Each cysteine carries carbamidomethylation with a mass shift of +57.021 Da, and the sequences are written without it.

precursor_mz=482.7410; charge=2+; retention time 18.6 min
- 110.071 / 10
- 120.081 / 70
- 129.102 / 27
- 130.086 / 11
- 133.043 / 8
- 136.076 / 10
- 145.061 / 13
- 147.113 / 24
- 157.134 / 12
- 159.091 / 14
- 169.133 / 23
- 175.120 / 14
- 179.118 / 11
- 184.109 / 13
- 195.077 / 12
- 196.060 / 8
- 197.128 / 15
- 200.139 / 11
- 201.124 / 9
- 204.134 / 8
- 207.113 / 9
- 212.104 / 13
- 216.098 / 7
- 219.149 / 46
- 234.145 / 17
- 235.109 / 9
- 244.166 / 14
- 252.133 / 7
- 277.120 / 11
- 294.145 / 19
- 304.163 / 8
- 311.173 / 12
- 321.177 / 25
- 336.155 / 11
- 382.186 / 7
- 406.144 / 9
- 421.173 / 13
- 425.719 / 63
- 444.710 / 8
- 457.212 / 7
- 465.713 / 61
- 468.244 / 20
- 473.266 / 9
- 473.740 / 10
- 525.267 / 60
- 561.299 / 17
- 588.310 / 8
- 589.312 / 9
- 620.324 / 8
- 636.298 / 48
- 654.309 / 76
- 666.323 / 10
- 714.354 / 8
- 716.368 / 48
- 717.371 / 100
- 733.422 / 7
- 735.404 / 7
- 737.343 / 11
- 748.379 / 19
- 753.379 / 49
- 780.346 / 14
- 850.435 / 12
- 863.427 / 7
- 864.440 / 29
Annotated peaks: y1+ at 147.11; y2+ at 234.15; y3+ at 321.18; y4+ at 468.24; y5+ at 525.27; y6+ at 654.31; y7+ at 753.38; y8+ at 850.44; y8++ at 425.72; b2+ at 212.10; b3+ at 311.17; y1-H2O+ at 129.10; y1-NH3+ at 130.09; y6-H2O+ at 636.30; b2-NH3+ at 195.08; b3-NH3+ at 294.15; a2+ at 184.11; parent-H2O++ at 473.74; PV-CO internal at 169.13; PV internal at 197.13; FS-CO internal at 207.11; FS internal at 235.11; EGFS internal at 421.17; imm. F at 120.08
Putative peptide: NPVEGFSSK
Match confidence: very strong
Molecular formula: C42H65N11O15
Monoisotopic mass: 963.4662 Da
Precursor error: +1.3 ppm
Bond coverage: 8 of 8
Source protein: Cytochrome c oxidase subunit 4 (F2P81_011931, A0A6A4SVC8)
Measured neutral mass: 963.467 Da
Specificity: one end was not made by the enzyme

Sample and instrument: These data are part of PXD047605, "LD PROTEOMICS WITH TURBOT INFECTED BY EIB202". Sample from Scophthalmus maximus. Conditions of this sample: material: liver lipid droplets; time: 48 hours post-injection; treatment: PBS injection (control). Enzyme: trypsin. For these measurements the instrument was Q Exactive HF and fragmentation was done by HCD.